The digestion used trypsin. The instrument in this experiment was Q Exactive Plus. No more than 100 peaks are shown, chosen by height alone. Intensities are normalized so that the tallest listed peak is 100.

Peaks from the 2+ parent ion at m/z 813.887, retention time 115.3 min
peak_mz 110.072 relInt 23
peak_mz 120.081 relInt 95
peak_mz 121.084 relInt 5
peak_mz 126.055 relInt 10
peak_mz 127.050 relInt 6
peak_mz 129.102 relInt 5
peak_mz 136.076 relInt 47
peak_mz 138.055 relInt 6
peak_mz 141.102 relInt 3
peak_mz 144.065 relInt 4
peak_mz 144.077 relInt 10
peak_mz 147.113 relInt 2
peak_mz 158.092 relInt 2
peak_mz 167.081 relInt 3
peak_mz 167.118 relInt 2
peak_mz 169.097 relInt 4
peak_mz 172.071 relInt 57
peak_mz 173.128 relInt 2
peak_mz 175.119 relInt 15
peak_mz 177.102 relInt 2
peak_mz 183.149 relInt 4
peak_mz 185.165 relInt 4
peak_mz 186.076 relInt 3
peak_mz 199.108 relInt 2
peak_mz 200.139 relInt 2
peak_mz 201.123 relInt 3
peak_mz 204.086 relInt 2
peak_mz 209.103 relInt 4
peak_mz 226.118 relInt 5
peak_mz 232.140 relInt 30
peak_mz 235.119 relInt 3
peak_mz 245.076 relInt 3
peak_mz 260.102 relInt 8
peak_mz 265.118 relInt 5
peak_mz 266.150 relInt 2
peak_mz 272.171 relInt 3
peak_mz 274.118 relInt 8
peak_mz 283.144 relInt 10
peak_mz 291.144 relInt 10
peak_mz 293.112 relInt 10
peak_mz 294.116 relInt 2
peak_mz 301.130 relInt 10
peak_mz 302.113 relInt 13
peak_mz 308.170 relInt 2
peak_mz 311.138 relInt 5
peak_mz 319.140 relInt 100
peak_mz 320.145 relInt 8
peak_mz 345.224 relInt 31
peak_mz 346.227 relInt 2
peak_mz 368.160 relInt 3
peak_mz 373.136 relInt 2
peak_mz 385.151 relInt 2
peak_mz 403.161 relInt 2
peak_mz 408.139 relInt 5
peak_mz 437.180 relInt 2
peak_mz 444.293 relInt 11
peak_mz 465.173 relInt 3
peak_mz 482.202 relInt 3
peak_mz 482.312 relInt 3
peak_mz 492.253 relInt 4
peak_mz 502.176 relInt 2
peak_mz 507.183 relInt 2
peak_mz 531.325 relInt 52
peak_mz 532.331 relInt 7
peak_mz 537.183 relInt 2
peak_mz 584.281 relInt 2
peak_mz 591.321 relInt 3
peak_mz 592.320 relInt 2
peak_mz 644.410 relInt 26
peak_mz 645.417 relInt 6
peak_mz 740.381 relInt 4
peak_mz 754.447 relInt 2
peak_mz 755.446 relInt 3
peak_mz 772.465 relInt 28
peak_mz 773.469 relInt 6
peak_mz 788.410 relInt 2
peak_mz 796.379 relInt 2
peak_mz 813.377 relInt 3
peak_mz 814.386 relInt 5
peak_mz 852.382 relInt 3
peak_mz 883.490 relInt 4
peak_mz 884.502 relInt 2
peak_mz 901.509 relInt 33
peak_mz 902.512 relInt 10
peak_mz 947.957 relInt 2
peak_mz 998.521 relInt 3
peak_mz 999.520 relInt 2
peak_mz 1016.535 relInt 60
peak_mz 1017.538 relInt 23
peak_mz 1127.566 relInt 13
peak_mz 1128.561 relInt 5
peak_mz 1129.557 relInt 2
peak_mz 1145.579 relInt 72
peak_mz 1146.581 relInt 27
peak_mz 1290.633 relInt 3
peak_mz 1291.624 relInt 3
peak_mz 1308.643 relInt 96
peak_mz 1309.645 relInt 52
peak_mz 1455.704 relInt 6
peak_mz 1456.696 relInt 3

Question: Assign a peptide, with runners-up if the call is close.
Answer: NGFYEDEQISVLGR (strong)

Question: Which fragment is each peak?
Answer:
| m/z | ion |
|---|---|
| 120.081 | immonium F |
| 121.084 | immonium F isotope |
| 136.076 | immonium Y |
| 144.077 | a2 |
| 158.092 | y1-17 |
| 172.071 | b2 |
| 173.128 | int. IS-28 |
| 175.119 | y1 |
| 201.123 | int. IS |
| 232.140 | y2 |
| 245.076 | int. ED |
| 265.118 | int. YE-28 |
| 283.144 | int. FY-28 |
| 291.144 | a3 |
| 293.112 | int. YE |
| 294.116 | int. YE isotope |
| 301.130 | b3-18 |
| 302.113 | b3-17 |
| 311.138 | int. FY |
| 319.140 | b3 |
| 320.145 | b3 isotope |
| 345.224 | y3 |
| 346.227 | y3 isotope |
| 368.160 | int. GFY |
| 373.136 | int. DEQ |
| 408.139 | int. YED |
| 444.293 | y4 |
| 465.173 | b4-17 |
| 482.202 | b4 |
| 502.176 | int. EDEQ |
| 531.325 | y5 |
| 532.331 | y5 isotope |
| 537.183 | int. YEDE |
| 644.410 | y6 |
| 645.417 | y6 isotope |
| 755.446 | y7-17 |
| 772.465 | y7 |
| 773.469 | y7 isotope |
| 901.509 | y8 |
| 902.512 | y8 isotope |
| 998.521 | y9-18 |
| 999.520 | y9-18 isotope |
| 1016.535 | y9 |
| 1017.538 | y9 isotope |
| 1127.566 | y10-18 |
| 1128.561 | y10-18 isotope |
| 1129.557 | y10-18 2nd isotope |
| 1145.579 | y10 |
| 1146.581 | y10 isotope |
| 1290.633 | y11-18 |
| 1308.643 | y11 |
| 1309.645 | y11 isotope |
| 1455.704 | y12 |
| 1456.696 | y12 isotope |